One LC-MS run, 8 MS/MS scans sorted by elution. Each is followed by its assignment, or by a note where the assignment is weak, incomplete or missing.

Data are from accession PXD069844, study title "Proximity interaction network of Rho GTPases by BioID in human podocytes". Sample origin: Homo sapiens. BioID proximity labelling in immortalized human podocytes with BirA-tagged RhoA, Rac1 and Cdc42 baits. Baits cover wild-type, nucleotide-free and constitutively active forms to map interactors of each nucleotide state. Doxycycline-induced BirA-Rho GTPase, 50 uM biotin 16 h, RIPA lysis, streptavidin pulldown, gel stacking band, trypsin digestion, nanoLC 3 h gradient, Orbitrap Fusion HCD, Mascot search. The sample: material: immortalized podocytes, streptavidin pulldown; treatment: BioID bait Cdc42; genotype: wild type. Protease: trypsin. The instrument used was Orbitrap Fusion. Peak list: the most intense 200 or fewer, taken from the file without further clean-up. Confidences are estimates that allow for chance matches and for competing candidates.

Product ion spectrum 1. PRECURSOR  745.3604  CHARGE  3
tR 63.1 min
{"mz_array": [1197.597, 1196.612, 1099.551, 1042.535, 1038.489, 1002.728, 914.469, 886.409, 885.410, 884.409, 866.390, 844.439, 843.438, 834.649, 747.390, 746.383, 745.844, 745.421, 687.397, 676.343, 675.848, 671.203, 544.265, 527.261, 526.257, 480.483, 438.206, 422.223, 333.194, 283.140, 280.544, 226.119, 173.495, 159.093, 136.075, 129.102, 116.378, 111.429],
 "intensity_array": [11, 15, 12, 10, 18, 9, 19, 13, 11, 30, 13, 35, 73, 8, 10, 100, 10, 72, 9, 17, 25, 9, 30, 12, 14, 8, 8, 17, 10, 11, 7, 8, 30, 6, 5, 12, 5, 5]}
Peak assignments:
y7	843.438
y7++	422.223
y8 +A	914.469
y10 +GA	1042.535
y11 +G	1099.551
y12 +P	1196.612
y14++ +PG	675.848
b4	544.265
b7 +PEN	884.409
b9 +PG	1038.489
b4-H2O	526.257
b7-H2O	866.390
internal QP	226.119
internal PGGA	283.140
y14++ M+1	676.343
y7 M+1	844.439
b7 M+1	885.410
Ranking:
#1 (+27.99)-HHLQPENPGPGGAAPSLEQNR, probability 40%
#2 none of these, probability 60%

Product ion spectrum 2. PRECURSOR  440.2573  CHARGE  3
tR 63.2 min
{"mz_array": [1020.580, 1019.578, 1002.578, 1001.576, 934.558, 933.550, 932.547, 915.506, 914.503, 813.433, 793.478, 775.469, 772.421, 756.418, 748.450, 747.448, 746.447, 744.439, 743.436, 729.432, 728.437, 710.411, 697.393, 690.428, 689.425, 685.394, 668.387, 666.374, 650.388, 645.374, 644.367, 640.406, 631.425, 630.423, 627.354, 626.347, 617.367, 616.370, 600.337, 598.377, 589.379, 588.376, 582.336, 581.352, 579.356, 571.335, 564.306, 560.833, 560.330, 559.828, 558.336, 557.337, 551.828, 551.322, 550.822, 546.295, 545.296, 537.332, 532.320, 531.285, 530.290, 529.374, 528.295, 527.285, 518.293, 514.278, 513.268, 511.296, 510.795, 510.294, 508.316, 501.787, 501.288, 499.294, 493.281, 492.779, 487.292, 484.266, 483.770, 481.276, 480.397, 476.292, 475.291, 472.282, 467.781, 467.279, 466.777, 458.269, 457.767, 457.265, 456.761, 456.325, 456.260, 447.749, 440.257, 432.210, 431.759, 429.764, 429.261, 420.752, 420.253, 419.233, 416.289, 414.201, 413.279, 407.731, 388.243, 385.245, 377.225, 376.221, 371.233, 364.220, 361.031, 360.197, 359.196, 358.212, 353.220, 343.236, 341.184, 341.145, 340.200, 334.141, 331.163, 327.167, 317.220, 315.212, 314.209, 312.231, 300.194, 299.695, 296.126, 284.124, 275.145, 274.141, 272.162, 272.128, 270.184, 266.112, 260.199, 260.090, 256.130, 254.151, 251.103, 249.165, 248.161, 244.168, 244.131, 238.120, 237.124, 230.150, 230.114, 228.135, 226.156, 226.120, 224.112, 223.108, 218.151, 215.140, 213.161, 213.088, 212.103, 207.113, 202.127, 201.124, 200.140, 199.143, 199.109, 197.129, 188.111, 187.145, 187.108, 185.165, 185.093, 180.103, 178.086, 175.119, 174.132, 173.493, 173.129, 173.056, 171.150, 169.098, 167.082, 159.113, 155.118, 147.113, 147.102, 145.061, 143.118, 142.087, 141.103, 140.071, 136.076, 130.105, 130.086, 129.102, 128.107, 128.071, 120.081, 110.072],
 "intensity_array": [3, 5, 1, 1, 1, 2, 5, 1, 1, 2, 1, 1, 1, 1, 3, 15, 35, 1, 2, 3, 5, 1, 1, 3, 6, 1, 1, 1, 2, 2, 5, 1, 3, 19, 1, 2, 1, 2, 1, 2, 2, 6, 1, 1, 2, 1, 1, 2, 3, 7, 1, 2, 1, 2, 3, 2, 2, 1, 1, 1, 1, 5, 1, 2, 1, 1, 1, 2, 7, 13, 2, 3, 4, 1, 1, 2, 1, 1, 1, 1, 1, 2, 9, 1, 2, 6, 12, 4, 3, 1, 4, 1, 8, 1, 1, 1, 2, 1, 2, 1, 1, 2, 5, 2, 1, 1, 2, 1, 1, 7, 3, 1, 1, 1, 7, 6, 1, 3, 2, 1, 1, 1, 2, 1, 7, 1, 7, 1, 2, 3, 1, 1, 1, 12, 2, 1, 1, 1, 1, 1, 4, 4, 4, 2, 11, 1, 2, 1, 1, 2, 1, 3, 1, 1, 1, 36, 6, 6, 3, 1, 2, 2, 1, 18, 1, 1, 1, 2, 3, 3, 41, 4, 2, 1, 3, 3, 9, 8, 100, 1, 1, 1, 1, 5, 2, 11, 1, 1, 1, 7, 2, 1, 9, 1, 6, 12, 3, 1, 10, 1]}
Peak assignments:
y1 +K	147.113
y2 +T	248.161
y3 +Q	376.221
y4 +V	475.291
y5 +L	588.376
y6 +T	689.425
y7 +G	746.447
y8 +K(+58.01)	932.547
y8++	466.777
y9 +S	1019.578
y9++	510.294
y10++ +V	559.828
y11++ +L	616.370
b2 +SL	201.124
b9++	472.282
y1-H2O	129.102
y1-NH3	130.086
y2-H2O	230.150
y3-H2O	358.212
y3-NH3	359.196
y3-NH3++	180.103
y7-H2O	728.437
y9-H2O	1001.576
y9-H2O++	501.288
y10-H2O++	550.822
a2	173.129
parent+++	440.257
internal VS-CO	159.113
internal VS-H2O	169.098
internal LV-CO	185.165
internal VS	187.108
internal TL-CO	187.145
internal TL-H2O	197.129
internal VQ-CO	200.140
internal QT-H2O	212.103
internal LV	213.161
internal TL	215.140
internal VQ	228.135
internal QT	230.114
internal K(+58.01)G	244.131
internal GTL-H2O	254.151
internal SK(+58.01)-H2O	256.130
internal GTL	272.162
internal SK(+58.01)	274.141
internal LVS	300.194
internal TLV	314.209
internal SK(+58.01)G	331.163
internal GTLV	371.233
internal SK(+58.01)GT	432.210
y1-H2O M+1	130.105
a2 M+1	174.132
internal VS M+1	188.111
b2 M+1	202.127
y2 M+1	249.165
internal SK(+58.01) M+1	275.145
internal TLV M+1	315.212
y3-NH3 M+1	360.197
y3 M+1	377.225
y8++ M+1	467.279
y8++ M+2	467.781
y4 M+1	476.292
y9-H2O++ M+1	501.787
y9++ M+1	510.795
y9++ M+2	511.296
y10-H2O++ M+1	551.322
y10-H2O++ M+2	551.828
y10++ M+1	560.330
y10++ M+2	560.833
y5 M+1	589.379
y6 M+1	690.428
y7 M+1	747.448
y7 M+2	748.450
y8 M+1	933.550
y8 M+2	934.558
y9-H2O M+1	1002.578
y9 M+1	1020.580
Ranking:
#1 SLVSK(+58.01)GTLVQTK, probability 75%
#2 none of these, probability 25%

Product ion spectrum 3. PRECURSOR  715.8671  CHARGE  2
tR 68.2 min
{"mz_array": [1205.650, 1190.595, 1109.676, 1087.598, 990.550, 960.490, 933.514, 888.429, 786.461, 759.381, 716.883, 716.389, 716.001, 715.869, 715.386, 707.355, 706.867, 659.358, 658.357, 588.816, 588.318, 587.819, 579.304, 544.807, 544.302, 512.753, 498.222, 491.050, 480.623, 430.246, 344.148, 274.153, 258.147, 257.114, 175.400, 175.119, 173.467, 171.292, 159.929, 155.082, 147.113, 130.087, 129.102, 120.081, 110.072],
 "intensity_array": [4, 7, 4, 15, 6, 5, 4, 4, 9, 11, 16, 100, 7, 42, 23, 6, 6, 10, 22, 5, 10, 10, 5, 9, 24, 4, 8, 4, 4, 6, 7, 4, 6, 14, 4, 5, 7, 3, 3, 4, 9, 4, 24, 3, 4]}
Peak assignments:
y1 +K	147.113
y6	658.357
y7 +K	786.461
y8 +F	933.514
y9 +G	990.550
y10 +P	1087.598
y10++	544.302
y11++ +S	587.819
b2 +(+27.99)-ID	257.114
b3 +S	344.148
b5 +PG	498.222
y1-H2O	129.102
y1-NH3	130.087
y2-NH3	258.147
y11-NH3++	579.304
parent-H2O++	706.867
parent-NH3++	707.355
parent++	715.869
internal PG	155.082
internal PGFK	430.246
imm. F	120.081
y10++ M+1	544.807
y11++ M+1	588.318
y11++ M+2	588.816
y6 M+1	659.358
Ranking:
#1 (+27.99)-IDSPGFKPASQQK, probability 85%
#2 none of these, probability 15%

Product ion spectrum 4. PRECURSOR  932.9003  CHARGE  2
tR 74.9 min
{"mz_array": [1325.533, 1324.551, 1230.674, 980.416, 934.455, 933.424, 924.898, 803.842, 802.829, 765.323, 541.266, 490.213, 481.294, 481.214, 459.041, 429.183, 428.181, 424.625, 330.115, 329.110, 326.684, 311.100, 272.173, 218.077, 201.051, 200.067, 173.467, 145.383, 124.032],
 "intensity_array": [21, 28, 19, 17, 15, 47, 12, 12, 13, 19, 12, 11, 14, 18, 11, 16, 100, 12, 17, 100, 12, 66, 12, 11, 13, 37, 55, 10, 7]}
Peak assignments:
y6	765.323
y8 +SQ	980.416
y11 +NET	1324.551
b2 +(+27.99)-DG	201.051
b3 +Q	329.110
b4 +V	428.181
b5 +I	541.266
b14++	802.829
b3-H2O	311.100
b3 M+1	330.115
b4 M+1	429.183
Ranking:
#1 (+27.99)-DGQVINETSQHHDDLE, probability 40%
#2 none of these, probability 60%

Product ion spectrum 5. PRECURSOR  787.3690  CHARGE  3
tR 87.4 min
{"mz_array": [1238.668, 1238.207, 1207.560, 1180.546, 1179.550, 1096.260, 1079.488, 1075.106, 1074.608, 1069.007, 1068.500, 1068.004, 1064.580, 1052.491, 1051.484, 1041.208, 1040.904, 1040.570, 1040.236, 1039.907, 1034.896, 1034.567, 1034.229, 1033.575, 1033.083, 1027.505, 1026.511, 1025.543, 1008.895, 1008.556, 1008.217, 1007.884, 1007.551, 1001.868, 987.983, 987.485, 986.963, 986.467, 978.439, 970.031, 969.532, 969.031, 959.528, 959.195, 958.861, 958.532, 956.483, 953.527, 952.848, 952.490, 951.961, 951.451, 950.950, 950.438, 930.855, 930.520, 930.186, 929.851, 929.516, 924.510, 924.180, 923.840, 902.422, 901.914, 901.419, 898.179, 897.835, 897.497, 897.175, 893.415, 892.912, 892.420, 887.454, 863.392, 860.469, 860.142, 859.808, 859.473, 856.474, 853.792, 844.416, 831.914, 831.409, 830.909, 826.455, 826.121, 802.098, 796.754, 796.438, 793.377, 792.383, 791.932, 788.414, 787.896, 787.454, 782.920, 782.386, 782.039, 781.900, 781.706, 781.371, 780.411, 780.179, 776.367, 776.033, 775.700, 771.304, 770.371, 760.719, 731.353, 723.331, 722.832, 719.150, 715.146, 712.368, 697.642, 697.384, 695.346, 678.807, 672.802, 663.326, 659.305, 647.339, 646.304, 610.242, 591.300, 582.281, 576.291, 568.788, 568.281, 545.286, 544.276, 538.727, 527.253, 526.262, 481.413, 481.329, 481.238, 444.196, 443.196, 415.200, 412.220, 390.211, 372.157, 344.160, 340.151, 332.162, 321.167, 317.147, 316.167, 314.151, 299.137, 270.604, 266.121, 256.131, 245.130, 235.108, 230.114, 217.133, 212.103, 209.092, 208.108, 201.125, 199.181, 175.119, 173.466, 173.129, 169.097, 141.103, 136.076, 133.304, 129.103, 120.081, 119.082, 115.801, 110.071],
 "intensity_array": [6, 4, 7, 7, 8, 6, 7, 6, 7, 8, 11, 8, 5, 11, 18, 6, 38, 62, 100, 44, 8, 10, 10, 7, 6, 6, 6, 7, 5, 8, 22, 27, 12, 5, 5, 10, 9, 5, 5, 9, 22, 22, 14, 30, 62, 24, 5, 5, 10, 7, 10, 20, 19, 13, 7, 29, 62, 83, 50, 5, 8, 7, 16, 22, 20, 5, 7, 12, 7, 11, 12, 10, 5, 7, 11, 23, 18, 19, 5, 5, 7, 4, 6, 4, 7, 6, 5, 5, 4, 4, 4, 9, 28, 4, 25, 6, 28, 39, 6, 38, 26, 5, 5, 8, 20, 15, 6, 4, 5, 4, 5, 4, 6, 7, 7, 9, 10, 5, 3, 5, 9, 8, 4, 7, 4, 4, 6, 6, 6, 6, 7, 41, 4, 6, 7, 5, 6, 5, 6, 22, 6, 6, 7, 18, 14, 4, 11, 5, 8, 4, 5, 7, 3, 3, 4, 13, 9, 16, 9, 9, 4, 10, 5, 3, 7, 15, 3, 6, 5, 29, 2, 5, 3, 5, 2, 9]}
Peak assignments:
y1 +R	175.119
y4 +GTG	390.211
y5 +W	576.291
y6 +S	663.326
y6++	332.162
y9 +SAE	950.438
y10 +T	1051.484
y11 +Q	1179.550
y14++ +AGH	722.832
y17++ +S(+27.99)EL	901.419
y18++ +V	950.950
y19++ +A	986.467
y20++ +Y	1068.004
b9	987.485
b17++	892.912
y3-NH3	316.167
y6-NH3	646.304
y13-NH3++	678.807
y15-H2O++	770.371
b2-H2O	208.108
b2-NH3	209.092
b3-NH3	372.157
b4-NH3	443.196
b11-H2O++	582.281
parent-H2O+++	781.371
internal QTS-H2O	299.137
internal QTS	317.147
imm. H	110.071
imm. Y	136.076
b4-NH3 M+1	444.196
y14++ M+1	723.331
parent-H2O+++ M+1	781.706
parent-H2O+++ M+2	782.039
b17++ M+1	893.415
y17++ M+1	901.914
y17++ M+2	902.422
y18++ M+1	951.451
y18++ M+2	951.961
y19++ M+1	986.963
y10 M+1	1052.491
y20++ M+1	1068.500
y20++ M+2	1069.007
y11 M+1	1180.546
Ranking:
#1 QPYAVS(+27.99)ELAGHQTSAESWGTGR, probability 75%
#2 none of these, probability 25%

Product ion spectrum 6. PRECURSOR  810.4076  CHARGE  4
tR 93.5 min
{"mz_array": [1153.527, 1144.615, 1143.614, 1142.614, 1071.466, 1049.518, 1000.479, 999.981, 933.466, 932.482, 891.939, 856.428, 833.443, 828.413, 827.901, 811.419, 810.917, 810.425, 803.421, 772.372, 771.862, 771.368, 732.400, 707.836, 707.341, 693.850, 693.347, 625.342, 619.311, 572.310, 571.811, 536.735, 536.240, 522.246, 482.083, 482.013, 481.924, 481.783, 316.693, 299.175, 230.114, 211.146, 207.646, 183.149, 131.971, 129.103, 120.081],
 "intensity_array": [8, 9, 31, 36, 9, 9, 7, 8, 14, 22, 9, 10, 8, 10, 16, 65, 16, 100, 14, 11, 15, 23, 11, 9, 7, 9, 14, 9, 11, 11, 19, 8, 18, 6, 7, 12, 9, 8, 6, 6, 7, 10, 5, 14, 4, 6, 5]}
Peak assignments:
y5	619.311
y6 +I	732.400
y7 +A	803.421
y8 +E	932.482
y10 +PL	1142.614
y10++	571.811
b11	1071.466
b11++	536.240
b14++ +ITQ	707.341
b15++ +Q	771.368
b16++ +I	827.901
b17++ +G	856.428
b18++ +A	891.939
y1-H2O	129.103
b19-H2O++	933.466
internal PL-CO	183.149
internal PL	211.146
internal TQ	230.114
internal QIG	299.175
y10++ M+1	572.310
y10 M+1	1143.614
y10 M+2	1144.615
Ranking:
#1 HTHVQD(-18.01)GEAGGITQQIGATNVPLEAINEQTK, probability 20%
#2 HT(-18.01)HVQDGEAGGITQQIGATNVPLEAINEQTK, probability 10%
#3 none of these, probability 70%

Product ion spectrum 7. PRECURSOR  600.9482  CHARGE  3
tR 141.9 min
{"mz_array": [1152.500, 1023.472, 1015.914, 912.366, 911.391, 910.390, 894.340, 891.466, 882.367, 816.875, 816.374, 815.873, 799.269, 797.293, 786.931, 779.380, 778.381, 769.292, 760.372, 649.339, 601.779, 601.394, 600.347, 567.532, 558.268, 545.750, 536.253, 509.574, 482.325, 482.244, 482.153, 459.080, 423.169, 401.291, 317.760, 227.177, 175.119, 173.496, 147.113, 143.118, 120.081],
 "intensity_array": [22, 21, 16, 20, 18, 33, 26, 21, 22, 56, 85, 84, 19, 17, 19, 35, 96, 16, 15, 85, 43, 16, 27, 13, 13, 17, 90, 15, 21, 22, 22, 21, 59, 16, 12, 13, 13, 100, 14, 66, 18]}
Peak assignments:
y1 +R	175.119
y3 +C(+58.01)S	423.169
y4 +I	536.253
y5 +I	649.339
y6 +E	778.381
y7 +I	891.466
y14++	815.873
b8	797.293
b9 +L	910.390
b10 +I	1023.472
b11 +E	1152.500
y6-H2O	760.372
a2	143.118
internal LI	227.177
y6 M+1	779.380
y14++ M+1	816.374
y14++ M+2	816.875
b9 M+1	911.391
Ranking:
#1 GLGTDEDSLIEIIC(+58.01)SR plus a sodium ion in place of a proton (+21.982 Da), site not determined, probability 90%

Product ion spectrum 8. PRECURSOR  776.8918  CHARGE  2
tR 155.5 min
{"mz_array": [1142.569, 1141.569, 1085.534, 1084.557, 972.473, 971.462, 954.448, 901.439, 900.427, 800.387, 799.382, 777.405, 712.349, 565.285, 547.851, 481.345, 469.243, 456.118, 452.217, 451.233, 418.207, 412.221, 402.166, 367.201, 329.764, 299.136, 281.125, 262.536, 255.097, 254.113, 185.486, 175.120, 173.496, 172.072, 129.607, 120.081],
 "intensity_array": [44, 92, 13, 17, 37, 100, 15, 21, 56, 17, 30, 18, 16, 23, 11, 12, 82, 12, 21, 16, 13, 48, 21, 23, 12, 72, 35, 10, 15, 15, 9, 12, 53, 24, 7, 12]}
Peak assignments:
y1 +R	175.120
y3 +NE	418.207
y5 +FF	712.349
y6 +S	799.382
y7 +T	900.427
y8 +A	971.462
y9 +L	1084.557
y10 +G	1141.569
b3 +(+27.99)-VGN	299.136
b4 +L	412.221
b5 +G	469.243
b3-H2O	281.125
b5-H2O	451.233
b5-NH3	452.217
internal GN	172.072
imm. F	120.081
y6 M+1	800.387
y8 M+1	972.473
y10 M+1	1142.569
Ranking:
#1 (+27.99)-VGNLGLATSFFNER, probability 90%